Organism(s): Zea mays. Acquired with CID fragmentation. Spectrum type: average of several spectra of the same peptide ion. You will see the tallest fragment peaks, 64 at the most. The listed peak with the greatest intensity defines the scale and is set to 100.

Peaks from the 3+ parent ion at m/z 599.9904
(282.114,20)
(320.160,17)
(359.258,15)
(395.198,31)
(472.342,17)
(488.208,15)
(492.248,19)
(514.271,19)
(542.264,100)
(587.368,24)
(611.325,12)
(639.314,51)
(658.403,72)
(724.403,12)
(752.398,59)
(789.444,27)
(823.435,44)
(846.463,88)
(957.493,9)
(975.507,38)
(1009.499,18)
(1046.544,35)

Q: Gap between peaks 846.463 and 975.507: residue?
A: The gap comes to 129.044. The residue that fits is glutamate (E), residue mass 129.043.

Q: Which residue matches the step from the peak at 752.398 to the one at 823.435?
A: A residue mass of 71.037, that of alanine (A), matches the observed gap of 71.037.

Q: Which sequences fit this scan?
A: SGHLFPIAEGMADIIVK, 99%

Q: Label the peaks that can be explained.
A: 282.114 (b3); 320.160 (b6 2+); 359.258 (y3); 395.198 (b4); 472.342 (y4); 514.271 (a5); 542.264 (b5); 587.368 (y5); 611.325 (a6); 639.314 (b6); 658.403 (y6); 724.403 (a7); 752.398 (b7); 789.444 (y7); 823.435 (b8); 846.463 (y8); 957.493 (y9-H2O); 975.507 (y9); 1009.499 (b10); 1046.544 (y10)

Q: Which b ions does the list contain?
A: b3, b4, b5, b6, b7, b8 and b10.

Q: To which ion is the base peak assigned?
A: The ion at m/z 542.264 is b5, corresponding to the first 5 residues (SGHLF), charge 1+.

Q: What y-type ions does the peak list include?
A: y3, y4, y5, y6, y7, y8, y9 and y10.

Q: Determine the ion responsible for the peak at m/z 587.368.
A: Ion y5 is the peak at m/z 587.368: the last 5 residues (DIIVK), charge 1+.